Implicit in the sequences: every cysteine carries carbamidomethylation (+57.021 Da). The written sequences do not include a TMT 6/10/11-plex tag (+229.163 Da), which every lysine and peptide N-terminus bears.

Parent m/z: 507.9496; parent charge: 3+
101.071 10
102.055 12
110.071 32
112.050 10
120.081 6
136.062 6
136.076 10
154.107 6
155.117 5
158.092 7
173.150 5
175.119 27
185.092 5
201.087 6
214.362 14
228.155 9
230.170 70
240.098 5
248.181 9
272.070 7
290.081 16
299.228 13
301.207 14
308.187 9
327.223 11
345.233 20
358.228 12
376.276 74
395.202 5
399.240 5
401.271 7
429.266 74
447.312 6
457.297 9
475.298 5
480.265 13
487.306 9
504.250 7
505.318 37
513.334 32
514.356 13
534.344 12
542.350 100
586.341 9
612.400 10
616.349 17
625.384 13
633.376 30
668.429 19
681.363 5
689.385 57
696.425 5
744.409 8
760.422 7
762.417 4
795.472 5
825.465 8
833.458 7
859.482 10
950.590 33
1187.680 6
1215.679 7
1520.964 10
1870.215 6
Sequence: AQLM(+15.99)AEQEK
Reliability: 99%
Could also be: none close
Chemical formula: C59[13C]8H114N14[15N]2O21S | Calculated monoisotopic mass: 1520.8274 Da | Bonds covered: 8 of 8 | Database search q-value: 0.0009 | From protein: Guanylate-binding protein 2 (GBP2, P32456) | Residues: 538-546 | Species: Homo sapiens | Observed mass: 1520.827 Da | Residues whose order the peaks leave open: none
Ion assignments:
101.071 10 imm(Q)
102.055 12 imm(E)
110.071 32 unknown
112.050 10 unknown
120.081 6 unknown
136.062 6 unknown
136.076 10 unknown
154.107 6 unknown
155.117 5 unknown
158.092 7 unknown
173.150 5 unknown
175.119 27 unknown
185.092 5 unknown
201.087 6 internal AE
214.362 14 unknown
228.155 9 unknown
230.170 70 whole tag
240.098 5 unknown
248.181 9 unknown
272.070 7 unknown
290.081 16 unknown
299.228 13 unknown
301.207 14 b(1)
308.187 9 y(3)-H2O++
327.223 11 unknown
345.233 20 unknown
358.228 12 unknown
376.276 74 y(1)
395.202 5 unknown
399.240 5 unknown
401.271 7 a(2)
429.266 74 b(2)
447.312 6 unknown
457.297 9 unknown
475.298 5 unknown
480.265 13 unknown
487.306 9 y(2)-H2O
504.250 7 unknown
505.318 37 y(2)
513.334 32 unknown
514.356 13 a(3)
534.344 12 unknown
542.350 100 b(3)
586.341 9 unknown
612.400 10 unknown
616.349 17 y(3)-NH3
625.384 13 b(4)-CH4SO
633.376 30 y(3)
668.429 19 unknown
681.363 5 unknown
689.385 57 b(4)
696.425 5 b(5)-CH4SO
744.409 8 y(4)-H2O
760.422 7 b(5)
762.417 4 y(4)
795.472 5 unknown
825.465 8 b(6)-CH4SO
833.458 7 y(5)
859.482 10 unknown
950.590 33 unknown
1187.680 6 unknown
1215.679 7 unknown
1520.964 10 unknown
1870.215 6 unknown

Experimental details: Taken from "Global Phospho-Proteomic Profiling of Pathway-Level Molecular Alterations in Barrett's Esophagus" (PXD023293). Biological source: Homo sapiens. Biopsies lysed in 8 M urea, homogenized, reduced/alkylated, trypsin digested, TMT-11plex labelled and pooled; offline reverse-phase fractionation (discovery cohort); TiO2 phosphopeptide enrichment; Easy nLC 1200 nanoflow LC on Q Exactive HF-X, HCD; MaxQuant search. Conditions of this sample: material: esophageal biopsy; multiplexed: Barrett's esophagus, paired adjacent normal and non-Barrett's control biopsies. The proteins had been digested by trypsin. Instrument of acquisition: Q Exactive HF-X. Note that fragments of known charge are reported as if singly charged.